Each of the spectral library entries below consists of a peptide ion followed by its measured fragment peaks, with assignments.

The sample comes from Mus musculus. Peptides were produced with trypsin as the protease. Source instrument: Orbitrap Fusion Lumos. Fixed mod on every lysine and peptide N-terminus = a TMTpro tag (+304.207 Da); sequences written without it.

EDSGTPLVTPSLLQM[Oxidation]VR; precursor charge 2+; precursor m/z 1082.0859
138.055 = 0.12
163.232 = 0.03
163.576 = 0.03
175.119 = 0.13 "y1"
178.304 = 0.20
189.865 = 0.04
193.971 = 0.04
209.324 = 0.04
230.170 = 0.17
232.177 = 0.04
274.187 = 0.05 "y2"
305.214 = 0.09 "cleaved tag"
314.946 = 0.04
369.885 = 0.04
372.760 = 0.04
376.252 = 0.05
388.286 = 0.05
406.262 = 0.08 "a1"
406.530 = 0.04
411.261 = 0.04 "int(TPLV)"
434.257 = 0.15 "b1"
451.317 = 0.10
485.284 = 0.05 "y4-CH4SO"
549.284 = 0.43 "b2"
598.365 = 0.06 "y5-CH4SO"
636.317 = 0.09 "b3"
693.338 = 0.18 "b4"
749.385 = 0.05
766.390 = 0.18 "a5"
776.376 = 0.09 "b5-H2O"
794.385 = 0.49 "b5"
869.517 = 0.08
878.505 = 0.06
895.537 = 0.27 "y8-CH4SO"
959.533 = 0.08 "y8"
972.591 = 0.05
976.522 = 0.07 "a7"
996.584 = 0.28 "y9-CH4SO"
1004.523 = 0.21 "b7"
1028.071 = 0.07
1095.655 = 0.10 "y10-CH4SO"
1103.589 = 0.27 "b8"
1160.622 = 0.05
1186.626 = 0.05 "b9-H2O"
1204.638 = 0.10 "b9"
1261.758 = 0.05
1305.789 = 0.58 "y12-CH4SO"
1369.785 = 0.11 "y12"
1463.850 = 0.05 "y14-CH4SO"
1550.891 = 0.38 "y15-CH4SO"
1614.916 = 0.06
1665.914 = 0.13 "y16-CH4SO"
1895.007 = 0.06
1899.982 = 0.07
1925.024 = 0.06
1938.042 = 0.19
1942.047 = 0.18
1971.035 = 0.05 "b16-H2O"
2014.124 = 0.08
2081.144 = 0.10
2099.180 = 1.00
Conf.: firm

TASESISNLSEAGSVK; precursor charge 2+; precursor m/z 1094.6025
121.428 = 0.08
137.320 = 0.08
141.331 = 0.08
148.417 = 0.10
153.441 = 0.09
175.119 = 0.15
194.632 = 0.12
229.504 = 0.09
230.170 = 0.31
233.180 = 0.25
258.085 = 0.10
300.218 = 0.12
305.214 = 0.33 "cleaved tag"
362.235 = 0.12
406.261 = 0.34 "b1"
451.320 = 1.00 "y1"
469.496 = 0.11
477.299 = 0.16 "b2"
506.272 = 0.14
550.388 = 0.28 "y2"
564.333 = 0.13 "b3"
607.316 = 0.14
608.320 = 0.28
637.421 = 0.23 "y3"
693.374 = 0.41 "b4"
694.443 = 0.55 "y4"
762.393 = 0.16 "b5-H2O"
765.478 = 0.60 "y5"
780.404 = 0.62 "b5"
838.431 = 0.13
875.476 = 0.22 "b6-H2O"
877.072 = 0.11
893.489 = 0.51 "b6"
894.516 = 0.18 "y6"
964.440 = 0.12
980.523 = 0.32 "b7"
981.552 = 0.58 "y7"
1016.022 = 0.12
1025.521 = 0.18
1066.572 = 0.15
1075.537 = 0.16
1086.087 = 0.20 "prec-NH3^2"
1125.552 = 0.13
1207.650 = 0.39 "b9"
1294.682 = 0.18 "b10"
1295.701 = 0.41 "y10"
1340.688 = 0.14
1423.706 = 0.13 "b11"
1426.683 = 0.13
1494.754 = 0.21 "b12"
1542.733 = 0.16
Conf.: firm

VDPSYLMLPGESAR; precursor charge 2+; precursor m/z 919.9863
136.075 = 0.01 "imm Y"
158.092 = 0.01 "y1-NH3"
175.118 = 0.06 "y1"
230.170 = 0.05
232.176 = 0.01
246.155 = 0.01 "y2"
284.123 = 0.02 "int(PGE)"
305.214 = 0.07 "cleaved tag"
333.187 = 0.06 "y3"
348.155 = 0.02 "int(PSY)"
371.155 = 0.02 "int(PGES)"
376.252 = 0.01
376.287 = 0.07 "a1"
404.282 = 0.11 "b1"
424.182 = 0.01
442.193 = 0.01 "int(PGESA)"
451.319 = 0.01
459.219 = 0.01
461.238 = 0.03 "int(PSYL)"
518.307 = 0.01
519.309 = 0.35 "b2"
556.272 = 0.03
574.271 = 0.01
576.266 = 0.01
592.279 = 0.03 "int(PSYLM)"
599.278 = 0.08 "y6-NH3"
616.304 = 0.13 "y6"
685.381 = 0.01 "b4-H2O"
703.393 = 0.02 "b4"
705.362 = 0.02 "int(PSYLML)"
707.304 = 0.01
712.359 = 0.02 "y7-NH3"
729.387 = 0.04 "y7"
838.462 = 0.02 "a5"
860.428 = 0.04 "y8"
866.456 = 0.05 "b5"
883.534 = 0.01
973.510 = 0.04 "y9"
979.538 = 0.04 "b6"
1110.579 = 0.04 "b7"
1136.573 = 0.02 "y10"
1223.647 = 0.03
1237.686 = 0.02
1290.646 = 0.02
1302.646 = 0.04 "y12-H2O"
1320.658 = 1.00 "y12"
1418.663 = 0.01 "y13-NH3"
1435.685 = 0.06 "y13"
1609.797 = 0.02
1677.831 = 0.02
1678.827 = 0.08
Conf.: firm

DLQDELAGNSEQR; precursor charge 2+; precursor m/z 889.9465
110.072 = 0.04
115.586 = 0.03
121.870 = 0.03
158.092 = 0.07 "y1-NH3"
175.119 = 0.42 "y1"
178.308 = 0.04
230.170 = 0.23
232.177 = 0.06
234.257 = 0.04
245.076 = 0.07 "int(DE)"
262.181 = 0.04
268.141 = 0.05
269.124 = 0.10
270.643 = 0.04
280.453 = 0.05
286.151 = 0.17 "y2-NH3"
303.177 = 0.48 "y2"
305.214 = 0.16 "cleaved tag"
323.226 = 0.04
327.134 = 0.06
406.796 = 0.05
418.298 = 0.04
420.242 = 0.57 "b1"
451.318 = 0.06
463.287 = 0.05
505.329 = 0.06 "a2"
519.251 = 0.09 "y4"
533.325 = 0.13 "b2"
548.374 = 0.16
612.115 = 0.05
616.270 = 0.14 "y5-NH3"
661.383 = 0.11 "b3"
673.292 = 0.08 "y6-NH3"
679.320 = 0.08
690.316 = 0.21 "y6"
718.478 = 0.26
744.328 = 0.08 "y7-NH3"
752.181 = 0.05
761.356 = 0.16 "y7"
776.412 = 0.34 "b4"
874.437 = 0.31 "y8"
905.451 = 0.39 "b5"
985.466 = 0.07 "y9-H2O"
1003.479 = 0.90 "y9"
1018.534 = 0.17 "b6"
1089.571 = 0.11 "b7"
1101.495 = 0.07
1118.507 = 0.24 "y10"
1214.589 = 0.05
1246.570 = 0.15 "y11"
1257.611 = 0.16
1342.627 = 0.07 "y12-NH3"
1359.649 = 0.72 "y12"
1474.686 = 0.12
1547.709 = 0.06
1549.716 = 0.08
1600.729 = 0.20
1617.747 = 0.42
1618.748 = 1.00
1621.759 = 0.50
1622.360 = 0.05
1646.743 = 0.06
1648.731 = 0.08
1761.866 = 0.08
Conf.: firm

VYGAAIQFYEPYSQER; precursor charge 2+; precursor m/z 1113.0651
110.386 = 0.11
114.203 = 0.10
114.998 = 0.10
122.051 = 0.10
138.055 = 0.36
138.740 = 0.11
155.005 = 0.13
173.148 = 0.14
175.118 = 0.39 "y1"
178.306 = 0.47
185.132 = 0.14
186.076 = 0.16
204.086 = 0.19
230.170 = 0.87
232.176 = 0.26
304.163 = 0.15 "y2"
305.214 = 0.66 "cleaved tag"
308.494 = 0.15
313.045 = 0.17
318.153 = 0.16
376.286 = 0.37 "a1"
404.283 = 1.00 "b1"
451.319 = 0.77
464.014 = 0.18
477.134 = 0.18
523.267 = 0.21
564.483 = 0.18
567.344 = 0.37 "b2"
598.388 = 0.29
605.318 = 0.31
624.371 = 0.23 "b3"
695.403 = 0.32 "b4"
705.390 = 0.30
733.381 = 0.48
746.467 = 0.17
766.438 = 0.41 "b5"
779.368 = 0.88 "y6"
846.462 = 0.19
909.412 = 0.26
1013.574 = 0.42
1177.584 = 0.21
1330.588 = 0.24
1348.619 = 0.21
1531.729 = 0.22
1535.480 = 0.19
1602.751 = 0.22
1659.784 = 0.34
1822.851 = 0.58
1921.905 = 0.20
Conf.: firm